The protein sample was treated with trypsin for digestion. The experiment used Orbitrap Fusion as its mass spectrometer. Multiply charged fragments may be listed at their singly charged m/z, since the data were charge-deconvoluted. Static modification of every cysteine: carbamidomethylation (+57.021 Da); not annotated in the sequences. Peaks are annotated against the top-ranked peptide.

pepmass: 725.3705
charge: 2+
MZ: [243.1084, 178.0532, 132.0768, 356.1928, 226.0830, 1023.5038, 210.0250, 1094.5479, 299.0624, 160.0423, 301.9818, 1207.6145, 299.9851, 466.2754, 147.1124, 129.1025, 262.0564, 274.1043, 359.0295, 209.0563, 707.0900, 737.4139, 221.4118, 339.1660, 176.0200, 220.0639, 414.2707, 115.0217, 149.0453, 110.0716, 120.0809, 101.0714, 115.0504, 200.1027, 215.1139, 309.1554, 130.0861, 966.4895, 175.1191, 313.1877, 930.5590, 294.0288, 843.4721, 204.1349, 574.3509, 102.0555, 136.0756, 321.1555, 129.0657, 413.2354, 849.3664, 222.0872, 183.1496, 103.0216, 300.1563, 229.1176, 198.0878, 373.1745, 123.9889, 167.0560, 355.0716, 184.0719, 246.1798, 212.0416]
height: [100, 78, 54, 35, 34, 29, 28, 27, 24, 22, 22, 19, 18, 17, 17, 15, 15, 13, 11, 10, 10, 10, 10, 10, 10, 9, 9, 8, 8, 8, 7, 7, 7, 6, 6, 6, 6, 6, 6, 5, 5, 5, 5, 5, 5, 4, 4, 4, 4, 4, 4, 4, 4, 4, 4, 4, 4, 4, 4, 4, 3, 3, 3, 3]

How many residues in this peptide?
13 residues long.

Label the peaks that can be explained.
y1	147.1124
y2	246.1798
y5	574.3509
y6	737.4139
y8	966.4895
y9	1023.5038
y10	1094.5479
y11	1207.6145
b2	243.1084
b3	356.1928
y1-H2O	129.1025
y1-NH3	130.0861
b2-NH3	226.0830
b3-NH3	339.1660
a2	215.1139
QLA internal	313.1877
imm Q	101.0714
imm Y	136.0756

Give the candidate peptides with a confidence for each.
NQLAGNDYSQLVK (confidence 0.99)

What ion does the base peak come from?
The signal at m/z 243.1084 corresponds to b2, namely the first 2 residues (NQ), charge 1+.